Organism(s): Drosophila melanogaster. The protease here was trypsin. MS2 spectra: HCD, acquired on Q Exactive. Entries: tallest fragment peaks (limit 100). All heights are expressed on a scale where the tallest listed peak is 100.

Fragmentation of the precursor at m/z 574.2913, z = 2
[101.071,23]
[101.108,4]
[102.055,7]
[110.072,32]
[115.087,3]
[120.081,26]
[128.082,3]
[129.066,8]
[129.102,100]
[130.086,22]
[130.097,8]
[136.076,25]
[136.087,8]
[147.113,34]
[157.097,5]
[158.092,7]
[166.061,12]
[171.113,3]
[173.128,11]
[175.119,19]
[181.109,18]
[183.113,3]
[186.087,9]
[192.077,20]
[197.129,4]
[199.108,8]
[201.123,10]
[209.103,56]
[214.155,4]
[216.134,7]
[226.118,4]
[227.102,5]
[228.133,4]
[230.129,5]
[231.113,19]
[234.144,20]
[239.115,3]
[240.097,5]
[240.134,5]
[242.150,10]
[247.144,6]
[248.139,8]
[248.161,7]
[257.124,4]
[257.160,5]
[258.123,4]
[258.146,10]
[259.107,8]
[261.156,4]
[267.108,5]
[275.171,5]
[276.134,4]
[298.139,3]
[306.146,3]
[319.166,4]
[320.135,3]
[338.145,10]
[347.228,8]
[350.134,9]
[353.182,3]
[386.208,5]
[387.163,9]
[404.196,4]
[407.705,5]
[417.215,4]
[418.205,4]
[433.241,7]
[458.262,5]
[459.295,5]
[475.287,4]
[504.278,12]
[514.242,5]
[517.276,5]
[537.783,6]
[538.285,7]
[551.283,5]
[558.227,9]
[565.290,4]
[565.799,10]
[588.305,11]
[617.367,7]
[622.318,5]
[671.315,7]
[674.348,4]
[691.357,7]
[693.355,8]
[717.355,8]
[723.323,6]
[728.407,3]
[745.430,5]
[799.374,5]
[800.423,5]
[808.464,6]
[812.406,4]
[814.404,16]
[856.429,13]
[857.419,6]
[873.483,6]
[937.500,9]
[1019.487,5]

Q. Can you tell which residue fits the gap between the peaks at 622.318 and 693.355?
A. The distance between the peaks is 71.037, which fits the residue mass of alanine (A), 71.037.

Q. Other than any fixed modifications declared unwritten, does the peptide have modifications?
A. No modifications to list.

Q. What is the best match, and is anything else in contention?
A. KYYAAFEQK (confidence 0.99)

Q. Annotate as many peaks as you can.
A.
101.07 → Q immonium
101.11 → a1
102.06 → E immonium
120.08 → F immonium
129.10 → y1-H2O
130.09 → y1-NH3
136.08 → Y immonium
147.11 → y1
257.16 → y2-H2O
258.15 → y2-NH3
275.17 → y2
551.28 → y4
565.29 → precursor-H2O++
622.32 → y5
693.36 → y6
1019.49 → y8

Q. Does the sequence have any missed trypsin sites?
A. The count is 1, after K1.